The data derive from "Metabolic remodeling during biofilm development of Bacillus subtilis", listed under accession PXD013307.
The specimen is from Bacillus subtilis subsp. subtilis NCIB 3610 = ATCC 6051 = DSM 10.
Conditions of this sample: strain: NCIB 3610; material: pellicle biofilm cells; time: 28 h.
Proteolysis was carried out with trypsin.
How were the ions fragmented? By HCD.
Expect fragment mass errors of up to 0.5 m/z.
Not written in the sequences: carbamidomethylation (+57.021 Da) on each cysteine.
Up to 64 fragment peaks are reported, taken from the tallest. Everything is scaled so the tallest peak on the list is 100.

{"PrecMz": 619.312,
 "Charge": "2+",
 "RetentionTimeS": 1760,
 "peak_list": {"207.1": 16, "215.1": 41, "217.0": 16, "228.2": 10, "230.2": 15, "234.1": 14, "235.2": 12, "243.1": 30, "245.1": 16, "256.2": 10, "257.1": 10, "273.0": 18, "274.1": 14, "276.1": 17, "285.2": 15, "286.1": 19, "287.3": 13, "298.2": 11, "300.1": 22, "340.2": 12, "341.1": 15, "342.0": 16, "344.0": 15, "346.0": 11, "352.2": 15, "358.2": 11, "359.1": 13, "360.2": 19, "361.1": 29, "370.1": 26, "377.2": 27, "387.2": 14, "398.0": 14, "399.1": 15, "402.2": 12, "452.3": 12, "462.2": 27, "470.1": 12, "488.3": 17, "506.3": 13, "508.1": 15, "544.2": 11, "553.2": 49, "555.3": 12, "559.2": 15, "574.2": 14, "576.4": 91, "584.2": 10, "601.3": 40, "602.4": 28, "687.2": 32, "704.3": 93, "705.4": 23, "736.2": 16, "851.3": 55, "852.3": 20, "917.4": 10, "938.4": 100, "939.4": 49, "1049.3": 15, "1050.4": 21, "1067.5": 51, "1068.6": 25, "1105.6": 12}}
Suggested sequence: GLESFQNTSVR
Est. probability: 0.99
Alternatives: none
PTMs: none; Molecular formula: C52H84N16O19; Theoretical neutral mass: 1236.6099 Da; Explained intensity: 45%; Bond coverage: 8 of 10; Source protein: Polyketide synthase PksJ (pksJ, P40806); Species: Bacillus subtilis; Neutral mass: 1236.609 Da; Residues whose order the peaks leave open: G1-L2, V10-R11
Peaks accounted for: 274.1 y2, 361.1 y3, 462.2 y4, 576.4 y5, 704.3 y6, 851.3 y7, 938.4 y8, 1067.5 y9, 300.1 b3, 387.2 b4, 256.2 y2-H2O, 1050.4 y9-NH3, 359.1 a4, 705.4 y6 M+1, 852.3 y7 M+1, 939.4 y8 M+1, 1068.6 y9 M+1